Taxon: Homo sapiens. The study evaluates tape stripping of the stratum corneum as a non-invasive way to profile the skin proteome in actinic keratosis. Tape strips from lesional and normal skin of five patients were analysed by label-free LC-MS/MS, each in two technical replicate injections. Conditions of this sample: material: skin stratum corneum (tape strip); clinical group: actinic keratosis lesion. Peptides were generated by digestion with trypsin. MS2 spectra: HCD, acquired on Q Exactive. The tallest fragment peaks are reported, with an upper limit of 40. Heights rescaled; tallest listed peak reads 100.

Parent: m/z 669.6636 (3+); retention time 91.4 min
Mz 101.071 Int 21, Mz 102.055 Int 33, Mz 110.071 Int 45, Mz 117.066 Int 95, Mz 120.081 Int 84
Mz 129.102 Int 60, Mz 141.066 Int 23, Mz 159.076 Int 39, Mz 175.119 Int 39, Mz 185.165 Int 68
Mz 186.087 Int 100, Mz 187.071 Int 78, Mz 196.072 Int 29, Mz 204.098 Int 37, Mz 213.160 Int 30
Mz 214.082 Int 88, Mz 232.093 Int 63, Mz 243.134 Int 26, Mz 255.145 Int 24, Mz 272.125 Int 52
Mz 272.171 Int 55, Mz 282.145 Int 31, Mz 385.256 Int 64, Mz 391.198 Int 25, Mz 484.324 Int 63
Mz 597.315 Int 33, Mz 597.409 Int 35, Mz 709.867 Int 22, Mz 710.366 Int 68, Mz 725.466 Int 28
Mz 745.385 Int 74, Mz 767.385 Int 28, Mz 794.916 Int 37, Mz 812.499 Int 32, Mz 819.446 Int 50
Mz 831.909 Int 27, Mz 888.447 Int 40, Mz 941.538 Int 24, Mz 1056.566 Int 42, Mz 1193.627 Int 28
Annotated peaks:
175.119 y1
272.171 y2
385.256 y3
484.324 y4
597.409 y5
725.466 y7
812.499 y8
941.538 y9
1056.566 y10
1193.627 y11
597.315 y11++
710.366 y13++
767.385 y14++
831.909 y15++
888.447 y16++
232.093 b2
255.145 y2-NH3
214.082 b2-H2O
117.066 a1
204.098 a2
185.165 internal LV-CO
213.160 internal LV
243.134 internal LE
102.055 immonium E
110.071 immonium H
Candidate: [+57.0215]-SSLENPEHDESGALVLPR (moderate)
Precursor neutral mass: 2005.969 Da